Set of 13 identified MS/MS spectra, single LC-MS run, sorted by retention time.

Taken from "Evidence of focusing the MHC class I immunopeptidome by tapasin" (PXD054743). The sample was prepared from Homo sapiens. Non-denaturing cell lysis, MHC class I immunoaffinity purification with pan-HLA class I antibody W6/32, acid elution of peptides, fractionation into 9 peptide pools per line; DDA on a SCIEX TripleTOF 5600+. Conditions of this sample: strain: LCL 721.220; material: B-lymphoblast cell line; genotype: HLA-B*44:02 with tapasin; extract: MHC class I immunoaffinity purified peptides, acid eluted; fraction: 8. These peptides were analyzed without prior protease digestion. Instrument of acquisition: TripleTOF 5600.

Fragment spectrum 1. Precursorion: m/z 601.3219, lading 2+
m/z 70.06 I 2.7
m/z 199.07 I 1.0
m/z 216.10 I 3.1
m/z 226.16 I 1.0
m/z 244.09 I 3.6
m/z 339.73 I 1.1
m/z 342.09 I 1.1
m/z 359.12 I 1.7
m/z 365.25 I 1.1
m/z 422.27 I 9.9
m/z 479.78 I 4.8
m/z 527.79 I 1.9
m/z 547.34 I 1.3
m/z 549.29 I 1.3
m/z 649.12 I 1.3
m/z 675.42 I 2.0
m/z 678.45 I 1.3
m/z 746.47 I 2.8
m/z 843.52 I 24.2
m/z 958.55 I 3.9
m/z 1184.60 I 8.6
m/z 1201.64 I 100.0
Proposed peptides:
  NEDPAKRPKF: 90%
Matched intensity: 88%
Backbone bonds with an ion: 4 of 9
Source protein: Scaffold protein ILK (ILK, Q13418)
Taxon: Homo sapiens
Peak annotations:
547.34 y_4
746.47 y_6
843.52 y_7
422.27 y_7²⁺
958.55 y_8
479.78 y_8²⁺
244.09 b_2
359.12 b_3
342.09 b_3-NH3
216.10 a_2
1201.64 prec
678.45 int. PAKRPK

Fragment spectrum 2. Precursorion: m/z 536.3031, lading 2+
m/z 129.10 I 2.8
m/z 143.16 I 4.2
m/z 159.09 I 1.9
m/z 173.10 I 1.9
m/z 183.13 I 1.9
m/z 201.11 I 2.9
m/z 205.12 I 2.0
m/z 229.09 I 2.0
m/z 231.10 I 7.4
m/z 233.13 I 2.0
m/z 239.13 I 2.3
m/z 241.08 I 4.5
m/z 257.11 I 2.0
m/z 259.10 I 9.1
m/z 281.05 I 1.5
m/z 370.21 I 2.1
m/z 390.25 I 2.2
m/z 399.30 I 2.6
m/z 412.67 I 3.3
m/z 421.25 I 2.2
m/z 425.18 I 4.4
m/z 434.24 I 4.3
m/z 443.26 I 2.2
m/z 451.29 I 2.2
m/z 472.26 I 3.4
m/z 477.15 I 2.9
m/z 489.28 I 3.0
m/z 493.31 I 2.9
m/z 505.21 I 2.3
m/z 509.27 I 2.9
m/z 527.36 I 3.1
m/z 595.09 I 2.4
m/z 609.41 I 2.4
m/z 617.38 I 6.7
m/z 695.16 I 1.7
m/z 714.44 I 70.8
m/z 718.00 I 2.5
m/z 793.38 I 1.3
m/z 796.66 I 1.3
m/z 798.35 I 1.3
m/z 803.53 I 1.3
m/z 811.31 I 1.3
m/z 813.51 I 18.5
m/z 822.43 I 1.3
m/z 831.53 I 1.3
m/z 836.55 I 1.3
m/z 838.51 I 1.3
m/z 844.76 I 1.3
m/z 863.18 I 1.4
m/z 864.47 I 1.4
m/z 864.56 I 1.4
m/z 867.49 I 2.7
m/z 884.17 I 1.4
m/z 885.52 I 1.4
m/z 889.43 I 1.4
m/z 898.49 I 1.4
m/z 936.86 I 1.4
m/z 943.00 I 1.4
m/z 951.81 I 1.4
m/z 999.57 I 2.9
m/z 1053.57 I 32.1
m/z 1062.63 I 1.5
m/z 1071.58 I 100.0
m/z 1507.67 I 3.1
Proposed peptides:
  EEVPKRKW: 95%
Matched intensity: 34%
Backbone bonds with an ion: 4 of 7
Source protein: Genetic suppressor element 1 (GSE1, Q14687)
Taxon: Homo sapiens
Peak annotations:
617.38 y_4
714.44 y_5
813.51 y_6
259.10 b_2
370.21 b_6²⁺
472.26 y_3-NH3
241.08 b_2-H2O
231.10 a_2
159.09 W immonium

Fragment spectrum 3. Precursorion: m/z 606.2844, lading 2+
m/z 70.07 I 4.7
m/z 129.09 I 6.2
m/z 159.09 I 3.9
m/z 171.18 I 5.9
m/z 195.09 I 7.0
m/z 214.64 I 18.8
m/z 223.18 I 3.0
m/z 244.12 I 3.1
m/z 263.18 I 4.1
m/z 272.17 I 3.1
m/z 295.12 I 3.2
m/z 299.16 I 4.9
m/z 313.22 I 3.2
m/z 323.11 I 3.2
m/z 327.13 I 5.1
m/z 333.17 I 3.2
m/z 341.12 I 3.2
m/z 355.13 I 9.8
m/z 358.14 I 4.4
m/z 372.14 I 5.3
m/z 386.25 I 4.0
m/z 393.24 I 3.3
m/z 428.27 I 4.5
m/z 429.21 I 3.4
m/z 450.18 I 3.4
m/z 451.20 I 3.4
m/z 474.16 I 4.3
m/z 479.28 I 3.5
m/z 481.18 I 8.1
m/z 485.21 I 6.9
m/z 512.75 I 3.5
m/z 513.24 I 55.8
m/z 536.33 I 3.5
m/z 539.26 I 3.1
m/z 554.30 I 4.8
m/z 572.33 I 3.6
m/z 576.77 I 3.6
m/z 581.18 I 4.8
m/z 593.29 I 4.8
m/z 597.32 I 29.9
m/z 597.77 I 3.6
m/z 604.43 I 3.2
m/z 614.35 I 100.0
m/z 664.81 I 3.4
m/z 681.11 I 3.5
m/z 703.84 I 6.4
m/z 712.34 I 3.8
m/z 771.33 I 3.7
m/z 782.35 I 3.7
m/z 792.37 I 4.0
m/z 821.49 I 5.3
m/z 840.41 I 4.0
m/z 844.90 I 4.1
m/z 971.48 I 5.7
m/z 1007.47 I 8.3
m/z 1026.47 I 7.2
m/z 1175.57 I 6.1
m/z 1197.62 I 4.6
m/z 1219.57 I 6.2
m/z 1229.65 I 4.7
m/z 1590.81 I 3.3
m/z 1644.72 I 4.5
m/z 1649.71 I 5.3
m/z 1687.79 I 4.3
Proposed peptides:
  [-17.0265]-QENQDPRRW: 99%
Matched intensity: 40%
Backbone bonds with an ion: 4 of 8
Source protein: Tastin (TROAP, Q12815)
Taxon: Homo sapiens
Peak annotations:
614.35 y_4
971.48 y_7
355.13 b_3
1007.47 b_8
597.32 y_4-NH3
299.16 y_4-NH3²⁺
712.34 y_5-NH3
840.41 y_6-NH3
581.18 b_5-NH3
327.13 a_3
597.77 prec-NH3²⁺
70.07 P immonium
159.09 W immonium

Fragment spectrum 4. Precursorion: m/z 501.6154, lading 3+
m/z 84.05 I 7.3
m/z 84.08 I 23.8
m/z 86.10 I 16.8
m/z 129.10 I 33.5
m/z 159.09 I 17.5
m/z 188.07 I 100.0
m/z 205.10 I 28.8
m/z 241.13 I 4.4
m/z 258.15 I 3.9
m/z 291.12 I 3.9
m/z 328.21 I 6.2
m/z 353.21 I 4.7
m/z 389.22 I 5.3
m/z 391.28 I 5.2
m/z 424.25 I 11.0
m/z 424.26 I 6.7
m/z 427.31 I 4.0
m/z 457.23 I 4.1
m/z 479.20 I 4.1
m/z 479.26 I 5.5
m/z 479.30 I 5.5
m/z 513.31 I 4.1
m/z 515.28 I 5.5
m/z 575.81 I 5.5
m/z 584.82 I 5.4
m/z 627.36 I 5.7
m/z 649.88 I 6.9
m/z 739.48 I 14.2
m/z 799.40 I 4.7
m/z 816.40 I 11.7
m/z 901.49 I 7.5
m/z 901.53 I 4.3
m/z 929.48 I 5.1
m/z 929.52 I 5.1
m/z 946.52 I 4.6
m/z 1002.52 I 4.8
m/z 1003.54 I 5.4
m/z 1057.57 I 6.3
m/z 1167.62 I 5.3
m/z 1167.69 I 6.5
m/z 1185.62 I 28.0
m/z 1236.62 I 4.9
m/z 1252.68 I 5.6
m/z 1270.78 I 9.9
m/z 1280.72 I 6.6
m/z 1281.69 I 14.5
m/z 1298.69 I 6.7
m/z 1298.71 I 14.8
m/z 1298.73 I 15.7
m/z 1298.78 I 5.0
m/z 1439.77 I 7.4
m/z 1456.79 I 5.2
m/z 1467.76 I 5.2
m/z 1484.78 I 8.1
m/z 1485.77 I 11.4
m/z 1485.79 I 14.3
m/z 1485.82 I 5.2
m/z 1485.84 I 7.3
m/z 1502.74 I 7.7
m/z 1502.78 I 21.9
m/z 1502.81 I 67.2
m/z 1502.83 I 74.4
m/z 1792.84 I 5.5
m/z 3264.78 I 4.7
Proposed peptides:
  KEKTAEEIKQIW: 90%
Matched intensity: 30%
Backbone bonds with an ion: 4 of 11
Source protein: ATP synthase mitochondrial F1 complex assembly factor 1 (ATPAF1, Q5TC12)
Taxon: Homo sapiens
Peak annotations:
205.10 y_1
258.15 b_2
816.40 b_7
929.48 b_8
1298.73 b_11
649.88 b_11²⁺
1167.62 b_10-H2O
584.82 b_10-NH3²⁺
1280.72 b_11-H2O
1281.69 b_11-NH3
1502.83 prec
84.08 K-NH3 immonium
86.10 L/I immonium
159.09 W immonium

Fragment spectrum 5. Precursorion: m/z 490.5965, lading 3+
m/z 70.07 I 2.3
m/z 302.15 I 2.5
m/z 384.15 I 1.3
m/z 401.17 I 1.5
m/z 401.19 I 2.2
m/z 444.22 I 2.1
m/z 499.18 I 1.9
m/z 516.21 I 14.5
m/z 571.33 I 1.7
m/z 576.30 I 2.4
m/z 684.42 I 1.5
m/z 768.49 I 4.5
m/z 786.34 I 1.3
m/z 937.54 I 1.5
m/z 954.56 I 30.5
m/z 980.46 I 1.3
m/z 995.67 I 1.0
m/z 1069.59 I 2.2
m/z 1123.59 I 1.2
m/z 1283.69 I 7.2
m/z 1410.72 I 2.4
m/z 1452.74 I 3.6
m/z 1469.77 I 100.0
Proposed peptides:
  REDDNRILRPW: 99%
Matched intensity: 34%
Backbone bonds with an ion: 5 of 10
Source protein: Splicing factor 1 (SF1, Q15637)
Taxon: Homo sapiens
Peak annotations:
302.15 y_2
571.33 y_4
684.42 y_5
954.56 y_7
1069.59 y_8
401.17 b_3
516.21 b_4
786.34 b_6
937.54 y_7-NH3
384.15 b_3-NH3
499.18 b_4-NH3
576.30 b_9-NH3²⁺
70.07 P immonium

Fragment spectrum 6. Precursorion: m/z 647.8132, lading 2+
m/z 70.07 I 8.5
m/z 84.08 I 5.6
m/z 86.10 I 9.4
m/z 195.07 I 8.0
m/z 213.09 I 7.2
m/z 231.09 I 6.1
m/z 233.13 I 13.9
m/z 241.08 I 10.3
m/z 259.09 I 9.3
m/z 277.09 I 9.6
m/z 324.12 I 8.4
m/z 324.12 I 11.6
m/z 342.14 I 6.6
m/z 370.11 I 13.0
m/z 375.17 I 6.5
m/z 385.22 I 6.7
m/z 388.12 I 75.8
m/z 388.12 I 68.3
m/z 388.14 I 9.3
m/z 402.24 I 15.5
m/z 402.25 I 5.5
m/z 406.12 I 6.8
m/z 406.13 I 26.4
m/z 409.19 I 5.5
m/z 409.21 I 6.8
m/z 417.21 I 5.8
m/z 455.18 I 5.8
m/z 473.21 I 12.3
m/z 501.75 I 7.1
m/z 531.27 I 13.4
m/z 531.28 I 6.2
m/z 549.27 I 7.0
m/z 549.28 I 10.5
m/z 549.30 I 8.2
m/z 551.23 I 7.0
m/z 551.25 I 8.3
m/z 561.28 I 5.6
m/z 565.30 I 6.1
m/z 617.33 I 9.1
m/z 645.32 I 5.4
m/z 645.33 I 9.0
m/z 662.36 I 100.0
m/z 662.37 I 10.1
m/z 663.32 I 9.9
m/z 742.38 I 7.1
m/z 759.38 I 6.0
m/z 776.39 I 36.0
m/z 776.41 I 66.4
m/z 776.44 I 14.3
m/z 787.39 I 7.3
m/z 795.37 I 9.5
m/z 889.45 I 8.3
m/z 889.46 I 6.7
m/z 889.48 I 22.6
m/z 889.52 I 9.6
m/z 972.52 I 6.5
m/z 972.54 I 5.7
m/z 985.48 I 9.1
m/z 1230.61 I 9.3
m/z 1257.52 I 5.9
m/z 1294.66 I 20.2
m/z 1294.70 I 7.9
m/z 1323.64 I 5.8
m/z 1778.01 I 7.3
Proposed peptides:
  EEM[+15.9949]INPYRNL: 99%
Matched intensity: 45%
Backbone bonds with an ion: 6 of 9
Source protein: Large neutral amino acids transporter small subunit 1 (SLC7A5, Q01650)
Taxon: Homo sapiens
Peak annotations:
402.24 y_3
565.30 y_4
662.36 y_5
776.41 y_6
889.48 y_7
259.09 b_2
406.13 b_3
385.22 y_3-NH3
645.33 y_5-NH3
759.38 y_6-NH3
972.52 y_8-CH4SO
241.08 b_2-H2O
388.12 b_3-H2O
231.09 a_2
375.17 int. M[+15.9949]IN
531.27 int. NPYR
86.10 L/I immonium

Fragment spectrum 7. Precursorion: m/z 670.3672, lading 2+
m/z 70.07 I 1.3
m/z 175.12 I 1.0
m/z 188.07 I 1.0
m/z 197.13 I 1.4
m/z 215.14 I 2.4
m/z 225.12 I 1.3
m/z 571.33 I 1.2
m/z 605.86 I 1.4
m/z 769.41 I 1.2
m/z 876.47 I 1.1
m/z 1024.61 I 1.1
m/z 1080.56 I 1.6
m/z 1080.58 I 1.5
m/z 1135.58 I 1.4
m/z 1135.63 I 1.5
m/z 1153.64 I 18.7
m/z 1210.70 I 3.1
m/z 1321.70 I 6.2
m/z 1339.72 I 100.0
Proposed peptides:
  ELGQGRQPLRW: 90%
Matched intensity: 76%
Backbone bonds with an ion: 3 of 10
Source protein: Mitochondrial ribosome-associated GTPase 2 (MTG2, Q9H4K7)
Taxon: Homo sapiens
Peak annotations:
571.33 y_4
1210.70 y_10
769.41 b_7
1135.63 b_10
1080.58 y_9-NH3
225.12 b_2-H2O
215.14 a_2
1339.72 prec

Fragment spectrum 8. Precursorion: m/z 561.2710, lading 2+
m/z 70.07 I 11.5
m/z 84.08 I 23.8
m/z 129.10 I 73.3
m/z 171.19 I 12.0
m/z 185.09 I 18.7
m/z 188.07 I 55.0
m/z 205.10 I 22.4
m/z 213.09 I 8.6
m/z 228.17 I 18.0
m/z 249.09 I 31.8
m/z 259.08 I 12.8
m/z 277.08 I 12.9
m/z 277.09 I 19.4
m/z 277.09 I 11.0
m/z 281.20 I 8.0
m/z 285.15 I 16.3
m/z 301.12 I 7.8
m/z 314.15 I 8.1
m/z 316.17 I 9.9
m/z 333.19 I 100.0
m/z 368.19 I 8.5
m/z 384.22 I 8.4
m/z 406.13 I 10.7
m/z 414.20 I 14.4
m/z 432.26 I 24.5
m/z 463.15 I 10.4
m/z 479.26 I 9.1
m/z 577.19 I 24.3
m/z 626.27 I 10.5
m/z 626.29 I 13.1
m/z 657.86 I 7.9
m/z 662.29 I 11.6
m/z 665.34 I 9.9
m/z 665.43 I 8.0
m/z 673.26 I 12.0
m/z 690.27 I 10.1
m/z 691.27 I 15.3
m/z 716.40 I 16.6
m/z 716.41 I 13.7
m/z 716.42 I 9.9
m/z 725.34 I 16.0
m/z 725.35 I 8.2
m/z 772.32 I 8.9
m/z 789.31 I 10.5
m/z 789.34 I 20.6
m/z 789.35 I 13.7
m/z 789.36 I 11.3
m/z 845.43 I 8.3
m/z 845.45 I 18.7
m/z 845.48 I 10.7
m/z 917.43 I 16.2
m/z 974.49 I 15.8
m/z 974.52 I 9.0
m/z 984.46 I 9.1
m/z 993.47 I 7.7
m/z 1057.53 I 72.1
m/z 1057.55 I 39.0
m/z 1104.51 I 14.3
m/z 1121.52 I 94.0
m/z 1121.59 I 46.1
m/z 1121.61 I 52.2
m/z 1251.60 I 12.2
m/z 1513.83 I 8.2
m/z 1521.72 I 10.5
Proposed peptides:
  M[+15.9949]EEGNIVKW: 99%
Matched intensity: 34%
Backbone bonds with an ion: 8 of 8
Source protein: Pyruvate dehydrogenase protein X component, mitochondrial (PDHX, O00330)
Taxon: Homo sapiens
Peak annotations:
205.10 y_1
333.19 y_2
432.26 y_3
716.41 y_6
845.45 y_7
974.49 y_8
277.09 b_2
406.13 b_3
463.15 b_4
577.19 b_5
690.27 b_6
789.35 b_7
917.43 b_8
316.17 y_2-NH3
259.08 b_2-H2O
673.26 b_6-NH3
725.34 b_7-CH4SO
772.32 b_7-NH3
249.09 a_2
662.29 a_6
384.22 int. GNIV
414.20 int. EGNI

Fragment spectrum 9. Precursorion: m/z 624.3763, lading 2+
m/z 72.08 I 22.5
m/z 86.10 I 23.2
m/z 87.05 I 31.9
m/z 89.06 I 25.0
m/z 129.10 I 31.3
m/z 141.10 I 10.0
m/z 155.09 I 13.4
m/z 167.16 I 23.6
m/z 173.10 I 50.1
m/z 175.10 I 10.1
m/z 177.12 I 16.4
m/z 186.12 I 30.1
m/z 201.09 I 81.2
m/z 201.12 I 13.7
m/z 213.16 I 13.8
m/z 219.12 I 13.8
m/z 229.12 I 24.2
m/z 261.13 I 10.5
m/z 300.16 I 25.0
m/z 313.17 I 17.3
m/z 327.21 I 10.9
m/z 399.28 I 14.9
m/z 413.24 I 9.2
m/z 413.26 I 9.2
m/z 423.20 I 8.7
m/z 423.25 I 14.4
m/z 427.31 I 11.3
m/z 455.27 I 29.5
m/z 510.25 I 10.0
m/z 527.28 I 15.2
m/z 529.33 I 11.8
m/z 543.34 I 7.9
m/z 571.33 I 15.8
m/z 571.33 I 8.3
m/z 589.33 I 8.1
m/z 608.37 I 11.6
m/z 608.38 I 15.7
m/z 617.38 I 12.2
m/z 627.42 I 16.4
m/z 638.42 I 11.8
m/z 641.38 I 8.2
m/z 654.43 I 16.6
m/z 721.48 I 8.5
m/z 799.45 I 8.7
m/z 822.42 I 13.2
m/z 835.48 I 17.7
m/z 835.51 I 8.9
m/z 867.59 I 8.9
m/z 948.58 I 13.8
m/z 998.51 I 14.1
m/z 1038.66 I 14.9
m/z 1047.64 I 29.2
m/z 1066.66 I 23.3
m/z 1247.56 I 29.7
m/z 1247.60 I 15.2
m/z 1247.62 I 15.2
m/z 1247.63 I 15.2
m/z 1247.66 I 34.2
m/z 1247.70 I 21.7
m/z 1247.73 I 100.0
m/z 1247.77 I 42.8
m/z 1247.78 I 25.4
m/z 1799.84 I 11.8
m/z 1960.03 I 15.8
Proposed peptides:
  AEVLNIGKKLY: 99%
Matched intensity: 29%
Backbone bonds with an ion: 7 of 10
Source protein: Bifunctional phosphoribosylaminoimidazole carboxylase/phosphoribosylaminoimidazole succinocarboxamide synthetase (PAICS, P22234)
Taxon: Homo sapiens
Peak annotations:
423.25 y_3
608.38 y_5
835.51 y_7
948.58 y_8
1047.64 y_9
201.09 b_2
300.16 b_3
413.24 b_4
527.28 b_5
1066.66 b_10
510.25 b_5-NH3
1038.66 a_10
1247.73 prec

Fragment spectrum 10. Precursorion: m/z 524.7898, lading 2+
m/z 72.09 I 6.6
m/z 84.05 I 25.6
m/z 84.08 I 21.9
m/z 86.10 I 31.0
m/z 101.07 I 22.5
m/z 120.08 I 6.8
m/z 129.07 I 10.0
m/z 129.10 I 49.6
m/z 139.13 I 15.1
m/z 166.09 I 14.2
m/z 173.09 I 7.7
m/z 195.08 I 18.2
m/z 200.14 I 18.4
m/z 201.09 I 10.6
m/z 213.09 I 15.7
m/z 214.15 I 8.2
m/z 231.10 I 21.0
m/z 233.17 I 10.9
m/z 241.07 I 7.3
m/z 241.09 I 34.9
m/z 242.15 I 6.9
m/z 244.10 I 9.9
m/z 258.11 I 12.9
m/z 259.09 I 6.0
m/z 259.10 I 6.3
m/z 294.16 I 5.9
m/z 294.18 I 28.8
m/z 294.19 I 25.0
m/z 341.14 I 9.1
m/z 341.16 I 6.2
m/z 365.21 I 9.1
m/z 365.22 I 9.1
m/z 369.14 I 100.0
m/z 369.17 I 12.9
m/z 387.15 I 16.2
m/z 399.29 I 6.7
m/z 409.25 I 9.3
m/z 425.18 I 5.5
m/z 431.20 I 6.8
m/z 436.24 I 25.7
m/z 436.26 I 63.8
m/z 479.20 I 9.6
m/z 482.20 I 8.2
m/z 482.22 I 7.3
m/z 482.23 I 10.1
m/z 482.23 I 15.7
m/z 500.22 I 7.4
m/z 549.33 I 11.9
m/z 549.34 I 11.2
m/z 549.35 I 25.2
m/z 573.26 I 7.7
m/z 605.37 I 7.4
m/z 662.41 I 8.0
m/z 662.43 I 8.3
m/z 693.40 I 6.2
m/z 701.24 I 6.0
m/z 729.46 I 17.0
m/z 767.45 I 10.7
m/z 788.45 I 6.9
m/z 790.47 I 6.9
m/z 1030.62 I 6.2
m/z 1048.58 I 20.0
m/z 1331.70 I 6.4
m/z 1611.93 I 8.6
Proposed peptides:
  EEQLIAAKF: 99%
Matched intensity: 33%
Backbone bonds with an ion: 6 of 8
Source protein: Bifunctional phosphoribosylaminoimidazole carboxylase/phosphoribosylaminoimidazole succinocarboxamide synthetase (PAICS, P22234)
Taxon: Homo sapiens
Peak annotations:
294.18 y_2
365.22 y_3
436.26 y_4
549.34 y_5
662.43 y_6
790.47 y_7
259.09 b_2
387.15 b_3
241.09 b_2-H2O
369.14 b_3-H2O
482.23 b_4-H2O
231.10 a_2
120.08 F immonium

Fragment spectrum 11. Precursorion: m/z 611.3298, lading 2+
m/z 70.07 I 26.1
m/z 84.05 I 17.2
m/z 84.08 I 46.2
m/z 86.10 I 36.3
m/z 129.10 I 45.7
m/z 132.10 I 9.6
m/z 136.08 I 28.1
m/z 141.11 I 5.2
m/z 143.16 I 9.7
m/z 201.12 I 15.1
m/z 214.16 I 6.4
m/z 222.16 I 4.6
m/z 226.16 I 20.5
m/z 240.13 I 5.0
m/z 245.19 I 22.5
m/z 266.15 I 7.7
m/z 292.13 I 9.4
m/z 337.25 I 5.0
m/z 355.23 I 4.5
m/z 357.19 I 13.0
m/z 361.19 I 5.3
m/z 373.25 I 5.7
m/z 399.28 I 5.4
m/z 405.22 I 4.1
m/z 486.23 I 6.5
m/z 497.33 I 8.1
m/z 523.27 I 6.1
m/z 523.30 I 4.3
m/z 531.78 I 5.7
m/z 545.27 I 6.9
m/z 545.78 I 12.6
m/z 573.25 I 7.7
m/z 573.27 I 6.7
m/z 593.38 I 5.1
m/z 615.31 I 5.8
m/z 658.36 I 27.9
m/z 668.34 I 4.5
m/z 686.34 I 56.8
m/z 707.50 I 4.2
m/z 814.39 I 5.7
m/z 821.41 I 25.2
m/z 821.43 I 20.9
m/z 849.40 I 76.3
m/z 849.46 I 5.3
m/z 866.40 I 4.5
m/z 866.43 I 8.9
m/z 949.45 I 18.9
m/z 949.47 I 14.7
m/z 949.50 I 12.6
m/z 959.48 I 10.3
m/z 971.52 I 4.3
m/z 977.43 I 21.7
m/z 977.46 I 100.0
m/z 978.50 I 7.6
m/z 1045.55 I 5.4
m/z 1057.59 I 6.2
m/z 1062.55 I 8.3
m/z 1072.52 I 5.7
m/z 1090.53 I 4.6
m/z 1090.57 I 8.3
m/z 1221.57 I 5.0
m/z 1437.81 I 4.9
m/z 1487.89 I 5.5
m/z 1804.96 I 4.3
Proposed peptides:
  AERESLYQLL: 99%
Matched intensity: 41%
Backbone bonds with an ion: 7 of 9
Source protein: [F-actin]-monooxygenase MICAL1 (MICAL1, Q8TDZ2)
Taxon: Homo sapiens
Peak annotations:
132.10 y_1
245.19 y_2
373.25 y_3
357.19 b_3
486.23 b_4
573.27 b_5
686.34 b_6
849.40 b_7
977.46 b_8
1090.57 b_9
545.78 b_9²⁺
355.23 y_3-H2O
668.34 b_6-H2O
1072.52 b_9-H2O
545.27 a_5
949.47 a_8
136.08 Y immonium

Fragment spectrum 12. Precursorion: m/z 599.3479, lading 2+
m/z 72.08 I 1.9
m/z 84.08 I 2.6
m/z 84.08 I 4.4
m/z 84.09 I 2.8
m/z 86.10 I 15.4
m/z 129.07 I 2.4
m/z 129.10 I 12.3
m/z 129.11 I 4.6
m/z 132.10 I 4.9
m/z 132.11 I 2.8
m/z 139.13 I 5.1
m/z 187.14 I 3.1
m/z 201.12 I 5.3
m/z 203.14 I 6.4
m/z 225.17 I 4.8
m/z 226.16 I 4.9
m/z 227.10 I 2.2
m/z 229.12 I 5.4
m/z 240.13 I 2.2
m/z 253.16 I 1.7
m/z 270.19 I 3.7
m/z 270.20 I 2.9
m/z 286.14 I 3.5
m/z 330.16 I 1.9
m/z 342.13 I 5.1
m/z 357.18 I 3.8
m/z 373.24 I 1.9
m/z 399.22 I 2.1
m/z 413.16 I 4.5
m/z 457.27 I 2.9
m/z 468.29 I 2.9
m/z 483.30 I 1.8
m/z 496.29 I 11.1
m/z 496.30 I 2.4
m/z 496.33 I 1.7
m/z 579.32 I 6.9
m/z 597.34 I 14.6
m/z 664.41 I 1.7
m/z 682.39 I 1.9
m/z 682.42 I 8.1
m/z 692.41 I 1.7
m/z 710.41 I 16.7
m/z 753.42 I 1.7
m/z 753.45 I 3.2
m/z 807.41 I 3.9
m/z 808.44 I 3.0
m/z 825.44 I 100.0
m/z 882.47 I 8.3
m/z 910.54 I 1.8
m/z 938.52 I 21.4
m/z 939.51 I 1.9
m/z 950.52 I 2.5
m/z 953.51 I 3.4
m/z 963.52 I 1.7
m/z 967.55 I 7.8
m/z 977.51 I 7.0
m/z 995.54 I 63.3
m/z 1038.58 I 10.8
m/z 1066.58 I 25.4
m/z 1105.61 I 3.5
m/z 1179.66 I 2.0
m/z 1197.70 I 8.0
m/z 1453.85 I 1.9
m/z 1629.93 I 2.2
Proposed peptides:
  RLPETIDLGAL: 99%
Matched intensity: 69%
Backbone bonds with an ion: 8 of 10
Source protein: Pleckstrin (PLEK, P08567)
Taxon: Homo sapiens
Peak annotations:
132.10 y_1
203.14 y_2
373.24 y_4
270.19 b_2
496.29 b_4
597.34 b_5
710.41 b_6
825.44 b_7
938.52 b_8
995.54 b_9
1066.58 b_10
253.16 b_2-NH3
579.32 b_5-H2O
692.41 b_6-H2O
468.29 a_4
682.42 a_6
910.54 a_8
967.55 a_9
1038.58 a_10
201.12 int. ID-CO
227.10 int. PE
229.12 int. ID
330.16 int. TID
357.18 int. DLGA
399.22 int. IDLG

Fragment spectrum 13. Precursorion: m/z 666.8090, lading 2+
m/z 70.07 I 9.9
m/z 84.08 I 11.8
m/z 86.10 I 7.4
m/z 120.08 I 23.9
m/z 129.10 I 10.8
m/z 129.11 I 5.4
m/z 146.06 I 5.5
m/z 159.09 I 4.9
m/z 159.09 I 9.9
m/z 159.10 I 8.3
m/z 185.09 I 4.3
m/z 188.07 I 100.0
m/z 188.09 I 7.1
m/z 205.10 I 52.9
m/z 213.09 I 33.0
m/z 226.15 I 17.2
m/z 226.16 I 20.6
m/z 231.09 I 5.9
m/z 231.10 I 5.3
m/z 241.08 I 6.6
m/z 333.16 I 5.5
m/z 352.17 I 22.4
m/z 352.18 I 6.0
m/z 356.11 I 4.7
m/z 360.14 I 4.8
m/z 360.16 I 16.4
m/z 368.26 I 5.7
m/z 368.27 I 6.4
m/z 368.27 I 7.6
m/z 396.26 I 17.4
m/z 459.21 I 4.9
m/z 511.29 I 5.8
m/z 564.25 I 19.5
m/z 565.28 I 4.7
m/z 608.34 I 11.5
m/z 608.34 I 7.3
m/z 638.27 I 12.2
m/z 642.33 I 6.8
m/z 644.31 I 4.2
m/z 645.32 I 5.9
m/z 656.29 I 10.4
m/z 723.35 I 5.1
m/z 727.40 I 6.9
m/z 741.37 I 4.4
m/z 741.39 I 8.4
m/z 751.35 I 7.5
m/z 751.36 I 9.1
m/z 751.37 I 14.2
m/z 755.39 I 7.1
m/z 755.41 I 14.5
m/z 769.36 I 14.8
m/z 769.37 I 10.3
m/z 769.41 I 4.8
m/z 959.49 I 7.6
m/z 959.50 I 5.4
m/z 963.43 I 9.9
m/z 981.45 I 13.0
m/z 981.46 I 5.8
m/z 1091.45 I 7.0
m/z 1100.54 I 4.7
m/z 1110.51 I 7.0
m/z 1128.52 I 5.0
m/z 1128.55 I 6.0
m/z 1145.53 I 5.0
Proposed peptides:
  EEDPKGIPDFW: 99%
Matched intensity: 33%
Backbone bonds with an ion: 5 of 10
Source protein: Nucleosome assembly protein 1-like 2 (NAP1L2, Q9ULW6)
Taxon: Homo sapiens
Peak annotations:
205.10 y_1
352.17 y_2
564.25 y_4
959.50 y_8
656.29 b_6
769.37 b_7
981.45 b_9
1128.52 b_10
241.08 b_2-H2O
356.11 b_3-H2O
638.27 b_6-H2O
751.36 b_7-H2O
963.43 b_9-H2O
1110.51 b_10-H2O
231.10 a_2
1100.54 a_10
360.16 int. PDF
608.34 int. PKGIPD
86.10 L/I immonium
159.09 W immonium